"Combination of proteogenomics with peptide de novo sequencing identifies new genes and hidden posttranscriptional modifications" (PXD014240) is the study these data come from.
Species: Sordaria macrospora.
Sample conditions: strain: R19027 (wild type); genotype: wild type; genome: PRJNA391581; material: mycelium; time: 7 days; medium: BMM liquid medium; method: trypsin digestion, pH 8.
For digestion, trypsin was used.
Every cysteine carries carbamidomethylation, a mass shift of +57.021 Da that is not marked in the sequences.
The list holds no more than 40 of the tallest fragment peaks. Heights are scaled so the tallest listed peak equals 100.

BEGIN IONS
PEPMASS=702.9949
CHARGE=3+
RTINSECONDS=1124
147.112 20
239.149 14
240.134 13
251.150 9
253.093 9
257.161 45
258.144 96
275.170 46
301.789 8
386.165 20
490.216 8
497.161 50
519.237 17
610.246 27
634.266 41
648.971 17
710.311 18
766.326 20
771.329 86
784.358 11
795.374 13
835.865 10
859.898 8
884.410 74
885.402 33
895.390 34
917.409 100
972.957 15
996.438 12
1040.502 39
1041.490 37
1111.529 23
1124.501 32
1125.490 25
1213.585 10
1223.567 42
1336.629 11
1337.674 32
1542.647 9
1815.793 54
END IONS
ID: YKD[-18.0106]GYTGQTAGVLHDEDQK
Probability correct: 50%
Precursor neutral mass: 2105.963 Da
Fragment ions:
ion	m/z
y1	147.112
y2	275.170
y4	519.237
y5	634.266
y6	771.329
y6^2	386.165
y7	884.410
y9	1040.502
y10	1111.529
y16^2	859.898
y17	1815.793
b6	710.311
b8	895.390
b9	996.438
b11	1124.501
b12	1223.567
b13	1336.629
y2-H2O	257.161
y2-NH3	258.144
b9-NH3^2	490.216
int(LH)	251.150
int(HD)	253.093
int(HDED)	497.161